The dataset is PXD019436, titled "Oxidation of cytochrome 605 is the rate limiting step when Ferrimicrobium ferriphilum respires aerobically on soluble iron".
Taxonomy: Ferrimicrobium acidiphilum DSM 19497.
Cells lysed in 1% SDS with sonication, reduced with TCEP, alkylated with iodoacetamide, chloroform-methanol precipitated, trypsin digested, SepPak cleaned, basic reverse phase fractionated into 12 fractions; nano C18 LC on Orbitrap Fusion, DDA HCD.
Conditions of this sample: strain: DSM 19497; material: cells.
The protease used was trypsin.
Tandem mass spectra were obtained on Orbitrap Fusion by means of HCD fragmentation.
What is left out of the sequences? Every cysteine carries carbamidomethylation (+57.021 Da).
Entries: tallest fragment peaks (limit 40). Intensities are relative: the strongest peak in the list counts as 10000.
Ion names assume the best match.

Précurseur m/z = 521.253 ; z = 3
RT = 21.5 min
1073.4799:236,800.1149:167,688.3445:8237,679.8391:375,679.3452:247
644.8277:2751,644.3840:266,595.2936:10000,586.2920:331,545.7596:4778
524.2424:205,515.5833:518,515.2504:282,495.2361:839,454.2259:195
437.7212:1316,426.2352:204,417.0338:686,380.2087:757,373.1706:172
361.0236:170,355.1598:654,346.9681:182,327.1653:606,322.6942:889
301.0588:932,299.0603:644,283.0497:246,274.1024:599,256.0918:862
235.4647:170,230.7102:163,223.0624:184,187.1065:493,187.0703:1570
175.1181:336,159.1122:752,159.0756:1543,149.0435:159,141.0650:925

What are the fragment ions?
175.1181 is y1 +R, 644.3840 is y5, 322.6942 is y5++, 380.2087 is y6++ +D, 437.7212 is y7++ +D, 495.2361 is y8++ +D, 545.7596 is y9++ +T, 595.2936 is y10++ +V, 644.8277 is y11++ +V, 688.3445 is y12++ +S, 187.0703 is b2 +GE, 274.1024 is b3 +S, 373.1706 is b4 +V, 1073.4799 is y9-NH3, 586.2920 is y10-H2O++, 679.3452 is y12-H2O++, 256.0918 is b3-H2O, 355.1598 is b4-H2O, 454.2259 is b5-H2O, 159.0756 is a2, 515.2504 is precursor-H2O+++, 159.1122 is int SV-CO, 187.1065 is int SV, 515.5833 is precursor-H2O+++ 13C

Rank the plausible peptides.
- GESVVTDDDAQ[Deamidated]LRR - 0.95

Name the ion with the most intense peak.
For m/z 595.2936, the assignment is y10++: the last 10 residues (VTDDDAQLRR), charge 2+.

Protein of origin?
Flavin reductase like domain protein (FEAC_24370, A0A0D8FRQ9), residues 2 to 15.

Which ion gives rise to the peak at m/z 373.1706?
m/z 373.1706 is due to b4, that is, the first 4 residues (GESV), charge 1+.